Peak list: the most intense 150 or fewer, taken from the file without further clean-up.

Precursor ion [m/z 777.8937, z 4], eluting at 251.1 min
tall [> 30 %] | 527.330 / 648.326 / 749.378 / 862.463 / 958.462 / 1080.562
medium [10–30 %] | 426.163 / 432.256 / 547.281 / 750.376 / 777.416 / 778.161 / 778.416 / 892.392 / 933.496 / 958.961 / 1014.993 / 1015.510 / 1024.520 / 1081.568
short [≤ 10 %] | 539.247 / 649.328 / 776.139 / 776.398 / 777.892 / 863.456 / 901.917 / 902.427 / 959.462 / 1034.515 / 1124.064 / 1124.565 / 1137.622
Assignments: 432.256 is y4, 547.281 is y5, 648.326 is y6, 649.328 is y6 13C, 749.378 is y7, 750.376 is y7 13C, 777.892 is precursor^4+, 862.463 is y8, 892.392 is b7, 901.917 is b15^2+, 902.427 is b15^2+ 13C, 933.496 is y9, 958.462 is b16^2+, 958.961 is b16^2+ 13C, 959.462 is b16^2+ 13C2, 1014.993 is b17^2+, 1080.562 is y10, 1081.568 is y10 13C, 1124.064 is b19^2+, 1124.565 is b19^2+ 13C
Ranked matches:
  GNKDYWQPEDVKIDNLIFAITTDASVR | 0.90
PTMs: none
Elemental formula: C139H214N36O45
Theoretical neutral mass: 3107.5564 Da
Precursor mass error: -3.4 ppm
Cleavages seen: 10 of 26
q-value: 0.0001

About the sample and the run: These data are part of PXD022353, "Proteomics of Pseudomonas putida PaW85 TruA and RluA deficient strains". Sample origin: Pseudomonas putida KT2440. Experimental condition: strain: PaW85 (KT2440 isogenic); material: whole cells; genotype: truA deletion; medium: M9 glucose + casamino acids; time: mid-log phase. Protease for the digest: trypsin. Analysis was carried out on LTQ Orbitrap XL.